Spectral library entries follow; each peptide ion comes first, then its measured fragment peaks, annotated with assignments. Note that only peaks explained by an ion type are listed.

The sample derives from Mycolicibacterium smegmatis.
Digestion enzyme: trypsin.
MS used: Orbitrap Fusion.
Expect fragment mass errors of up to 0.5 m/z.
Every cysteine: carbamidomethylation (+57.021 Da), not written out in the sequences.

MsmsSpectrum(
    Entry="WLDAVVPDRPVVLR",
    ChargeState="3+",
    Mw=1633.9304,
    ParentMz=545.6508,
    mz_array=[159.08, 175.11, 272.19, 300.16, 370.43, 476.43, 526.03, 575.38, 583.45, 611.07, 668.65, 725.21, 934.59, 935.56],
    intensity_array=[34, 18, 19, 6, 21, 17, 15, 12, 5, 52, 100, 44, 12, 6],
    annotation=["immonium W", "y(1)", "a(2)", "b(2)", "y(6)²⁺", "y(8)²⁺", "y(9)²⁺", "y(10)²⁺ or b(10)²⁺", "y(5)", "y(11)²⁺", "y(12)²⁺", "y(13)²⁺", "y(8)-NH3", "y(8)-NH3 isotope"]
)
Probability: 99%

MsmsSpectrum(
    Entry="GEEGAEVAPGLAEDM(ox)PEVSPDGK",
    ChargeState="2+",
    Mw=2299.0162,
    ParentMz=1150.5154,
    mz_array=[129.11, 187.07, 204.13, 298.13, 316.26, 373.20, 416.24, 417.25, 426.17, 444.22, 486.25, 503.26, 504.29, 555.21, 573.23, 602.30, 644.34, 654.32, 672.34, 743.43, 779.44, 828.49, 829.49, 975.54],
    intensity_array=[44, 38, 51, 33, 31, 21, 95, 34, 29, 32, 27, 100, 35, 47, 41, 25, 47, 42, 33, 42, 22, 62, 28, 23],
    annotation=["y(1)-H2O", "b(2)", "y(2)", "b(3)-H2O", "b(3)", "b(4)", "y(4)", "y(4) isotope", "b(5)-H2O", "b(5)", "y(5)-NH3", "y(5)", "y(5) isotope", "b(6)-H2O", "b(6)", "y(6)", "a(7)", "b(7)-H2O", "b(7)", "b(8)", "y(15)²⁺", "y(8)", "y(8) isotope", "y(9)"]
)
Probability: 99%